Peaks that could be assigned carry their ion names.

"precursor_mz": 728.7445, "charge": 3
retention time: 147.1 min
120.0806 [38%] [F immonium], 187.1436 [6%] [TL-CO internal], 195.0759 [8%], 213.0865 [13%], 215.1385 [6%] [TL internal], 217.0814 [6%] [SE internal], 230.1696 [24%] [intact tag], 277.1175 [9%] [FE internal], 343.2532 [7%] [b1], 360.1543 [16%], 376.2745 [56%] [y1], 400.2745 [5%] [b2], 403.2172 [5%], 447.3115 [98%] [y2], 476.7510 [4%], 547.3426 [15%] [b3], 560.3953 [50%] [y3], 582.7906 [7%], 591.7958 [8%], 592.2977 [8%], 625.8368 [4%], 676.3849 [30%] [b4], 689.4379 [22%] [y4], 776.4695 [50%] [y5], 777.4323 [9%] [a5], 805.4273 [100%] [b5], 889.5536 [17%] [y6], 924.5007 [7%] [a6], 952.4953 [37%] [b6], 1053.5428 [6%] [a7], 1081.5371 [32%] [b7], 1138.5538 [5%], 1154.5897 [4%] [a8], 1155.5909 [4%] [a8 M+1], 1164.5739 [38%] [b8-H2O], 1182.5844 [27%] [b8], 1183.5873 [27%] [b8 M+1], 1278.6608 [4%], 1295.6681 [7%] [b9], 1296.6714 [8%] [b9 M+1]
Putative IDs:
#1 (+229.16)-LGFEEFETLLSEIAK(+229.16) - very strong, 99%
Modified residues: a TMT 6/10/11-plex tag on the N-terminus and a TMT 6/10/11-plex tag on K15
Calculated monoisotopic mass: 2183.2131 Da
Precursor mass error: -0.7 ppm
Explained intensity: 90%
Cleavages seen: 14 of 14
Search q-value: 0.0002
Protein: Calpain-A (CalpA, Q11002)
Residues: 719-733
Species: Drosophila melanogaster
Neutral mass: 2183.212 Da

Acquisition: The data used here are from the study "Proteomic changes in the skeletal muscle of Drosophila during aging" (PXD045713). Organism(s): Drosophila melanogaster. The study asks how the skeletal muscle proteome of Drosophila changes with age, as part of work on the ubiquitin-conjugating enzyme UBE2D/eff in proteostasis. Thoraces from young (1-week) and old (8-week) male w1118 flies (5 biological replicates each) were TMT-labelled, pooled and fractionated, so every run holds all samples. Sample conditions: run type: fraction series; strain: w1118; material: thorax (skeletal muscle), male; mixed conditions: age 1 week and 8 weeks; fraction: 2. Digest: trypsin. The fragmentation method was HCD, and the measurements were made on Orbitrap Fusion.